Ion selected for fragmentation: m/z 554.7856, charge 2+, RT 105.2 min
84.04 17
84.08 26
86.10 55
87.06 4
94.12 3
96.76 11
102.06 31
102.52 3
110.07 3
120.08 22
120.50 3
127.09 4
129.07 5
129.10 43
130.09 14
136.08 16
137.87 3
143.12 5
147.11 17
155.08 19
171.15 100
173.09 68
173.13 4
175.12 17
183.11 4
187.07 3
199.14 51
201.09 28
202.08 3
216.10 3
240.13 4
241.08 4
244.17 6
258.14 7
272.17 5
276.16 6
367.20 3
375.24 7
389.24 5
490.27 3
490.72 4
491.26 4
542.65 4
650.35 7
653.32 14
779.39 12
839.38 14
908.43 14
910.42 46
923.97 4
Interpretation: VVAGEYDLSR, probability 0.99
Chemical formula: C48H77N13O17; Calculated mass: 1107.5560 Da; Explained intensity: 50%; Bond coverage: 6 of 9; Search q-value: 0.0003; Neutral mass: 1107.557 Da; Stretches of unproven order: G4-E5, L8-S9
Fragment assignments:
- immonium E-H2O, 84.04
- immonium L/I, 86.10
- immonium E, 102.06
- internal AG, 129.07
- immonium Y, 136.08
- a2, 171.15
- y1, 175.12
- internal GE, 187.07
- b2, 199.14
- y3, 375.24
- y4, 490.27
- y5, 653.32
- y7, 839.38
- y8, 910.42

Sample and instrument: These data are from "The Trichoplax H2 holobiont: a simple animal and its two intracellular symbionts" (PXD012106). Source organism: Trichoplax sp. H2. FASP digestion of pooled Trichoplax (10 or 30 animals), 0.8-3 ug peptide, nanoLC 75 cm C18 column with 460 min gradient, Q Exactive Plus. Conditions of this sample: material: whole animals. Cleavage enzyme: trypsin. For these spectra the fragmentation method was HCD.